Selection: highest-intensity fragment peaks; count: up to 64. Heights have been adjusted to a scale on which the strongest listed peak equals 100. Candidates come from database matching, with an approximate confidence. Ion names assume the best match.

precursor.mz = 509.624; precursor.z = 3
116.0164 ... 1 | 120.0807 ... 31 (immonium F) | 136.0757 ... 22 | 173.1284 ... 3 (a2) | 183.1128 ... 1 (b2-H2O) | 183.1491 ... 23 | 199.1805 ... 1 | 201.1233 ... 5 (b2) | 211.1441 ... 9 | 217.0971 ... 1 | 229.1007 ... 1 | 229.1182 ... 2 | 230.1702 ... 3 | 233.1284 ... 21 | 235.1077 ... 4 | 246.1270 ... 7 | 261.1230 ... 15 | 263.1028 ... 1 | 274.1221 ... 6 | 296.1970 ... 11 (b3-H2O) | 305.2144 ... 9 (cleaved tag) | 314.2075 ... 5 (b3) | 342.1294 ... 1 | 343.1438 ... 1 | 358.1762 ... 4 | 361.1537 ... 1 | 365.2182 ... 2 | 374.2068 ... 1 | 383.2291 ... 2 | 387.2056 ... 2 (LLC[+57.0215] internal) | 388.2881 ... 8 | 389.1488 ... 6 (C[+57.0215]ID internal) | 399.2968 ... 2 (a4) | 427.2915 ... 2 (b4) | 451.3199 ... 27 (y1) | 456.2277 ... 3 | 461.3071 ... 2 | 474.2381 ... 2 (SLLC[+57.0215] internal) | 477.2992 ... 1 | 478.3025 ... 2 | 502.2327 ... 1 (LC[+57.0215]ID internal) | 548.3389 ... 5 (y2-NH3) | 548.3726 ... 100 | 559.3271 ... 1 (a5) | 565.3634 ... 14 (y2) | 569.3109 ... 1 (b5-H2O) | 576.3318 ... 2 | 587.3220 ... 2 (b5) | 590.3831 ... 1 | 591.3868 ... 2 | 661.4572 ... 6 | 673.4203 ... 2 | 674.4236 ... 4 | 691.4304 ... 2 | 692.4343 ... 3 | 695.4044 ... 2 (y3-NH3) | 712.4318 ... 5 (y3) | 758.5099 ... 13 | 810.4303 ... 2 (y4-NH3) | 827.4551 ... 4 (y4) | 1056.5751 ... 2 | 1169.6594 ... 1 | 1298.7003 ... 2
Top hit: LSLLC[+57.0215]IDFNK[+304.2071] 0.99
PTMs: carbamidomethylation on C5 and a TMTpro tag on K10
Elemental formula: C63[13C]7H116N14[15N]2O19S
Intensity explained: 33%
Organism: Rattus norvegicus
Observed mass: 1525.850 Da
Order taken from the database: L1-S2

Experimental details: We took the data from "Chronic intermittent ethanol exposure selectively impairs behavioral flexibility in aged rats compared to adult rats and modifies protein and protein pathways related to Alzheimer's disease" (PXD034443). The sample was sourced from Rattus norvegicus. The sample: material: hippocampus; time: young adult (8 weeks old at start); tmt mix: ethanol gavage and water gavage rats; fraction: 13. Proteins were proteolysed with trypsin. These spectra were measured on Q Exactive HF.